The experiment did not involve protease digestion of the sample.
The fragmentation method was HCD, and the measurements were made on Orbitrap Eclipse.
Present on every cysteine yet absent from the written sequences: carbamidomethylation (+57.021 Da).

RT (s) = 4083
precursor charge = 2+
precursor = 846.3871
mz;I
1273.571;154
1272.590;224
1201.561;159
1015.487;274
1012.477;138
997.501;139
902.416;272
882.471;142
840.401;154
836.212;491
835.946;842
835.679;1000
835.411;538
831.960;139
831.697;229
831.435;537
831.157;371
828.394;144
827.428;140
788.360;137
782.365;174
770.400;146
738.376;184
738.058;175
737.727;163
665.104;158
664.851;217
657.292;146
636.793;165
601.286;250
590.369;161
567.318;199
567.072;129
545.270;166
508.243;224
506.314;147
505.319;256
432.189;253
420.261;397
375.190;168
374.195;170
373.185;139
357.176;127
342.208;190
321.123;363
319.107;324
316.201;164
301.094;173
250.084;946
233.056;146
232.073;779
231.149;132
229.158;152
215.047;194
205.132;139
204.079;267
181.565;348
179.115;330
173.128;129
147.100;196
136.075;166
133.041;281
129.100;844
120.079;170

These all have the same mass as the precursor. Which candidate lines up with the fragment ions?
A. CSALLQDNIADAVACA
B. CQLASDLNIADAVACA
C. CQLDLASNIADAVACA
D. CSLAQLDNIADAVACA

The answer is A. Matches (b and y ions) = 10 for A, 7 for B, 7 for C and 8 for D.

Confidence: 99%
Peak identities: 133.041 (a1) | 232.073 (y2-H2O) | 250.084 (y2) | 301.094 (b3-H2O) | 319.107 (b3) | 321.123 (y3) | 357.176 (int LQD) | 432.189 (b4) | 545.270 (b5) | 788.360 (b7) | 902.416 (b8) | 1015.487 (b9) | 1201.561 (b11) | 1272.590 (b12)